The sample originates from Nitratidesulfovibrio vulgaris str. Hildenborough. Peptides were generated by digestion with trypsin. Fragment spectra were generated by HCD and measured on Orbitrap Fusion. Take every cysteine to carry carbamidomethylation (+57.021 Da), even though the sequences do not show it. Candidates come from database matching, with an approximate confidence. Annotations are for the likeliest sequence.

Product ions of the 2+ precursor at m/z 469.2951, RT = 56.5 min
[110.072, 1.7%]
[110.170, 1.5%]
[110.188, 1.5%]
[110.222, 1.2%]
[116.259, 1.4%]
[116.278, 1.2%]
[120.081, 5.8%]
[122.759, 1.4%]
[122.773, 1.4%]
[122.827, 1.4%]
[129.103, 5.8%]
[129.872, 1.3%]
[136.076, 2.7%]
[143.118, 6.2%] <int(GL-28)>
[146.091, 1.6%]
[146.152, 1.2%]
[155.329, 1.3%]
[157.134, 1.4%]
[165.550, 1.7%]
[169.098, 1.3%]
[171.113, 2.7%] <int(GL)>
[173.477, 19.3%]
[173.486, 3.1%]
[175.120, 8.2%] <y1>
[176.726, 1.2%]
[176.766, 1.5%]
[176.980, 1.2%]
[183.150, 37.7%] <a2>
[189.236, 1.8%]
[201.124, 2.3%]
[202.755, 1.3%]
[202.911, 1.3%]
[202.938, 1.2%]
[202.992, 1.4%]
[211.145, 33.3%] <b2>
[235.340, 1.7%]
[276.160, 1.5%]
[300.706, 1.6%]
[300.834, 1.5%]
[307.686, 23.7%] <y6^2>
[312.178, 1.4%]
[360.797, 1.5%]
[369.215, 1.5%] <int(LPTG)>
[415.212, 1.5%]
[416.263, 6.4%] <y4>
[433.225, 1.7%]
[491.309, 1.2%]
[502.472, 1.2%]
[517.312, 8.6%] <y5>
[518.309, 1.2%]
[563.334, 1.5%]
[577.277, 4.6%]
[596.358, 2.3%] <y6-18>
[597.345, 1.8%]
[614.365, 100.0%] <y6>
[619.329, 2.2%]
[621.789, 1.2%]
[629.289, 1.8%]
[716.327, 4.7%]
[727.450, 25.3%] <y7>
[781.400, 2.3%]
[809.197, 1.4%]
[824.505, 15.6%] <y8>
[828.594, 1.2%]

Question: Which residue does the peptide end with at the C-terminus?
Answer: Arginine (R).

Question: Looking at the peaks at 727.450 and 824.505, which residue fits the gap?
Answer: The two peaks differ by 97.055; this matches proline (P), residue mass 97.053.

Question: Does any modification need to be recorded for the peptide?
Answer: None to report.

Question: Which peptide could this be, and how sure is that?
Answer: {"LPLPTGLAR": "very high, 99%"}

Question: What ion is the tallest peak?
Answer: m/z 614.365 is assigned as y6, that is, the last 6 residues (PTGLAR), charge 1+.

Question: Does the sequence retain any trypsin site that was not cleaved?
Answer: No missed sites.